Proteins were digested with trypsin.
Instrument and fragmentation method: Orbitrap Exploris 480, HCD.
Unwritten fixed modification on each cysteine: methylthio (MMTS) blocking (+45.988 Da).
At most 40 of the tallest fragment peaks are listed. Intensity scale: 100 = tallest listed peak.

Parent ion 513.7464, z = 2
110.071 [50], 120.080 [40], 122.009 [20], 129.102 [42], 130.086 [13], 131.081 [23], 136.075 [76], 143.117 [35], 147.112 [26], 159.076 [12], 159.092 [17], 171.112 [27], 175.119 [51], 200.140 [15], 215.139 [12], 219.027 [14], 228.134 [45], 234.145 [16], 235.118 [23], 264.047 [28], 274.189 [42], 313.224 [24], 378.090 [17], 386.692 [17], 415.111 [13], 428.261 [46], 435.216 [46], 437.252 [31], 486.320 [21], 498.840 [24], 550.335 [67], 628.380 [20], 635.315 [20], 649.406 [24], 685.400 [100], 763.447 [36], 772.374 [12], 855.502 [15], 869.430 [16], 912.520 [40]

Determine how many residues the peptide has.
Number of residues: 8.

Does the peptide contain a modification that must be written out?
The answer is no.

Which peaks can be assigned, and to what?
Imm-Y 136.075 | y4 550.335 | y1 175.119 | y2 274.189 | y6 763.447 | y3 437.252 | b2 264.047 | y5 649.406 | a1 122.009 | b3 378.090

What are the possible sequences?
1. CNNVLYVR, confident